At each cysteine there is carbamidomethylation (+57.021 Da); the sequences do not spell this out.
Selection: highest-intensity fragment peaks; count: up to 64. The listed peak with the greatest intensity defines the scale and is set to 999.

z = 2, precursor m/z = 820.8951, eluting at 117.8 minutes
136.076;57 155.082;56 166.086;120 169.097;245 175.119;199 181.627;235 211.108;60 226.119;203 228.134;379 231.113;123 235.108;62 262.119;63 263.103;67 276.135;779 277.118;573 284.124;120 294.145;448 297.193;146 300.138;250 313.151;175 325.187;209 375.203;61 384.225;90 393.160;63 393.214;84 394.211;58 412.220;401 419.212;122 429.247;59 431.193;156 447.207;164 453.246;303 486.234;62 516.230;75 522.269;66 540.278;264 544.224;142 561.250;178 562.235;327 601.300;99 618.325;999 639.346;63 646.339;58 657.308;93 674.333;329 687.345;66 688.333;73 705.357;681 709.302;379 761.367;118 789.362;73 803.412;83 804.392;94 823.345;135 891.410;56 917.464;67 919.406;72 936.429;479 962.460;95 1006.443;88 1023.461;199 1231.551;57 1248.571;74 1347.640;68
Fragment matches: 155.082: int(PG); 166.086: y1; 169.097: int(PA); 226.119: int(PGA); 228.134: int(NI); 235.108: a2; 262.119: int(FN); 263.103: b2; 276.135: y2-H2O; 277.118: y2-NH3; 284.124: int(DPA); 294.145: y2; 300.138: int(PAM); 313.151: int(SPGA); 325.187: int(PGAV); 375.203: y3-H2O; 393.160: int(MFN); 393.214: y3; 412.220: int(NISP); 431.193: b4; 447.207: int(PAMF); 453.246: int(PGAVQ); 544.224: b5-H2O; 561.250: int(PAMFN); 562.235: b5; 601.300: y6-NH3; 618.325: y6; 674.333: int(PAMFNI); 687.345: y7-H2O; 688.333: y7-NH3; 705.357: y7; 709.302: b6; 823.345: b7; 919.406: b8-NH3; 936.429: b8; 1006.443: b9-NH3; 1023.461: b9; 1231.551: b12-NH3; 1248.571: b12; 1347.640: b13
Interpretation: FDPAMFNISPGAVQF
Assignment confidence: confident, 99%
Modified residues: none | Elemental formula: C77H109N17O21S | Precursor error: +3.2 ppm | Share of listed intensity explained: 80% | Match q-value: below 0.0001 | Source protein: NudC domain-containing protein 3 (Nudcd3, G3HMA9) | Taxon: Cricetulus griseus | Observed mass: 1639.776 Da | Residues whose order the peaks leave open: F1-D2, P3-A4, P10-A12

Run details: Sample from Cricetulus griseus. Digestion enzyme: trypsin. Fragmentation: HCD; instrument: Orbitrap Eclipse.